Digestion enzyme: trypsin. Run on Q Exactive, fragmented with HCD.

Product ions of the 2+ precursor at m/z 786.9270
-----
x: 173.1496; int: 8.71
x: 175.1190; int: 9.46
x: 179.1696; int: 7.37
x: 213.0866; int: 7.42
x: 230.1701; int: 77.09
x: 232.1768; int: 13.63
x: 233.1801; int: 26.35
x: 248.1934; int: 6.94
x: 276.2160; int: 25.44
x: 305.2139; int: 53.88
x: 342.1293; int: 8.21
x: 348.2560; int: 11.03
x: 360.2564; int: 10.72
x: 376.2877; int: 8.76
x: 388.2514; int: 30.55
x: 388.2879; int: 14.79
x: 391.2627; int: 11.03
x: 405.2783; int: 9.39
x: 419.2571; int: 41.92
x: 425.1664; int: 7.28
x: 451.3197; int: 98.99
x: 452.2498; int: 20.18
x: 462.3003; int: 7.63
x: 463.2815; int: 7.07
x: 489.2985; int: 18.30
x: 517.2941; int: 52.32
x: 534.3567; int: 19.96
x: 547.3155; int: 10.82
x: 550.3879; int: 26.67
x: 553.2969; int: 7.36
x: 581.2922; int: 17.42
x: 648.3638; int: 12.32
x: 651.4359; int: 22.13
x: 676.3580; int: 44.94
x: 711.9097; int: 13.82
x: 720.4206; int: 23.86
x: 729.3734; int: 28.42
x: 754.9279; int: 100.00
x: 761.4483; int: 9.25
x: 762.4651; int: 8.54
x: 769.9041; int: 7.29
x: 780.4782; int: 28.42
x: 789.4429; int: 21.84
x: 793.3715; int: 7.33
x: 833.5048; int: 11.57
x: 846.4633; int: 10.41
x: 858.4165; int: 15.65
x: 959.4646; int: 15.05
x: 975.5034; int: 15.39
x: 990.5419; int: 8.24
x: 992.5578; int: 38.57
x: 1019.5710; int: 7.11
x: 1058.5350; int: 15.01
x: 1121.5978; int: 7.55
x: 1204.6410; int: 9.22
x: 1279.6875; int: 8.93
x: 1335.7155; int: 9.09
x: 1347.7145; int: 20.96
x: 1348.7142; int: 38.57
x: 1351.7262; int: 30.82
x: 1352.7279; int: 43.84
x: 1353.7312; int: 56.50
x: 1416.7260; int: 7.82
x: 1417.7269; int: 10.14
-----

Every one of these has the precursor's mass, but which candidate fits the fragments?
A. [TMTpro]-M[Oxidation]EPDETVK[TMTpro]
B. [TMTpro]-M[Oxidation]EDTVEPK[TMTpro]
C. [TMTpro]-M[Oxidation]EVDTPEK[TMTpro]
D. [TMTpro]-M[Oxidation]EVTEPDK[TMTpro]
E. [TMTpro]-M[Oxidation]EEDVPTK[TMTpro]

[TMTpro]-M[Oxidation]EPDETVK[TMTpro], option A.

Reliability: 99%
What each peak is: tag ion 305.2139, internal-EPD 342.1293, y(1) 451.3197, b(1) 452.2498, b(2)-CH4SO 517.2941, y(2) 550.3879, a(2) 553.2969, b(2) 581.2922, y(3) 651.4359, b(4)-CH4SO 729.3734, precursor-CH4SO++ 754.9279, y(4)-H2O 762.4651, y(4) 780.4782, b(4) 793.3715, b(5)-CH4SO 858.4165, b(6)-CH4SO 959.4646, y(6) 992.5578, b(7)-CH4SO 1058.5350, y(7) 1121.5978